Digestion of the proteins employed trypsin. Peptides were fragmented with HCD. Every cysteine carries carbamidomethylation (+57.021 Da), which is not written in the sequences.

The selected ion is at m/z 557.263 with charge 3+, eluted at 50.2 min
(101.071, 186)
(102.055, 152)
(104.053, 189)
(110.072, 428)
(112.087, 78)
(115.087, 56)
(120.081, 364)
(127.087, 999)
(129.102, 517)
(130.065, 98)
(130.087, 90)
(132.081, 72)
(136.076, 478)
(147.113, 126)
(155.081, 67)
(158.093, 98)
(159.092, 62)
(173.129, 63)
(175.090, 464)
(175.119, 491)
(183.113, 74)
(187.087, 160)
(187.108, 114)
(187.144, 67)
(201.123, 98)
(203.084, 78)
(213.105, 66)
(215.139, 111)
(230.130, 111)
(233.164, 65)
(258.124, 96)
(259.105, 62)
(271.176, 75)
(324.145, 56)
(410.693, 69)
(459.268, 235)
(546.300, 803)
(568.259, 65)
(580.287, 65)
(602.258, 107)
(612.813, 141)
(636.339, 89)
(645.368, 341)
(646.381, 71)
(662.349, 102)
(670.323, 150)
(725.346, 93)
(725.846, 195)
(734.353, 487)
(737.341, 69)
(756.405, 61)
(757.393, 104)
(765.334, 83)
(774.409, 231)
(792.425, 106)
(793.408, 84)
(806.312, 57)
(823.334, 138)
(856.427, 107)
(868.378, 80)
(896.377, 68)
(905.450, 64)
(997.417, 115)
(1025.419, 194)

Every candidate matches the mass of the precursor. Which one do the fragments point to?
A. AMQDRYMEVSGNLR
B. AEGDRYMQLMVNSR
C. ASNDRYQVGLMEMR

A, that is, AMQDRYMEVSGNLR. Matching the b and y ions to the spectrum gives 13 for A, 2 for B and 1 for C.

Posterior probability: 99%
Identified fragments: 175.119 y(1) | 459.268 y(4) | 546.300 y(5) | 645.368 y(6) | 774.409 y(7) | 905.450 y(8) | 612.813 y(10)^2 | 670.323 y(11)^2 | 734.353 y(12)^2 | 203.084 b(2) | 765.334 b(6) | 896.377 b(7) | 1025.419 b(8) | 158.093 y(1)-17 | 271.176 y(2)-17 | 756.405 y(7)-18 | 725.346 y(12)-18^2 | 725.846 y(12)-17^2 | 175.090 a(2) | 737.341 a(6) | 868.378 a(7) | 997.417 a(8) | 187.108 int. VS | 259.105 int. SGN | 101.071 imm. Q | 102.055 imm. E | 104.053 imm. M | 112.087 imm. R-17 | 136.076 imm. Y